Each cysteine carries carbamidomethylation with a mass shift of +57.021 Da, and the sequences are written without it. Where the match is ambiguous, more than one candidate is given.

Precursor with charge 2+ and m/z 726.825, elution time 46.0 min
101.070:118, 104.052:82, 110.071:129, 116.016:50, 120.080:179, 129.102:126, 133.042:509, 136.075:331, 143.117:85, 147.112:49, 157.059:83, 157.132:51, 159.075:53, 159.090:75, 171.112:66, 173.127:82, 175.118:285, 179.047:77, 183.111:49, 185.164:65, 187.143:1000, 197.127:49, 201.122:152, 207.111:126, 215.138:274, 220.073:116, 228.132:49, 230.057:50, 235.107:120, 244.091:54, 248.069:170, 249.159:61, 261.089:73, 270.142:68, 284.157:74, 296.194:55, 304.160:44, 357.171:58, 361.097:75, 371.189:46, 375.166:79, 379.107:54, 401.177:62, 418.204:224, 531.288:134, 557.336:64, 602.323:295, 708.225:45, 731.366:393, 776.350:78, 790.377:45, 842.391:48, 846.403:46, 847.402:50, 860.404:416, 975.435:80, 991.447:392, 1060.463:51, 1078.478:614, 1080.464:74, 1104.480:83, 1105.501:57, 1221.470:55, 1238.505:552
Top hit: TLCSMEEAINER
Confidence: 99%
Mods: only the fixed ones | Formula: C57H97N17O23S2 | Monoisotopic mass: 1451.6385 Da | Bond coverage: 10 of 11 | From protein: Resistin (RETN, Q9HD89) | Location: 20-31 | Order not fixed by the main ion series: T1-L2
Assignments: 187.143 -> a2, 1078.478 -> y9, 1238.505 -> y10, 133.042 -> Imm-C(cam), 860.404 -> y7, 731.366 -> y6, 991.447 -> y8, 602.323 -> y5, 175.118 -> y1, 215.138 -> b2, 418.204 -> y3, 248.069 -> internal CS, 531.288 -> y4, 220.073 -> internal CS-CO, 104.052 -> Imm-M, 375.166 -> b3, 361.097 -> internal CSM-H2O, 261.089 -> internal ME, 401.177 -> y3-NH3, 1221.470 -> y10-NH3, 244.091 -> internal NE, 379.107 -> internal CSM, 1060.463 -> y9-H2O, 230.057 -> internal CS-H2O, 228.132 -> internal IN, 197.127 -> b2-H2O, 842.391 -> y7-H2O, 304.160 -> y2

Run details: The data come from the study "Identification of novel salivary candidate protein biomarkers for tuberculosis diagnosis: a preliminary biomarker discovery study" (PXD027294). The sample was sourced from Homo sapiens. Saliva from people presenting with symptoms suggestive of tuberculosis was profiled by label-free shotgun proteomics to find candidate diagnostic protein biomarkers. Eleven confirmed TB cases were age-matched with eleven patients with other respiratory diseases, and pooled TB and non-TB samples were also run. Proteins were subjected to digestion with trypsin. Fragment spectra were generated by HCD and measured on Q Exactive.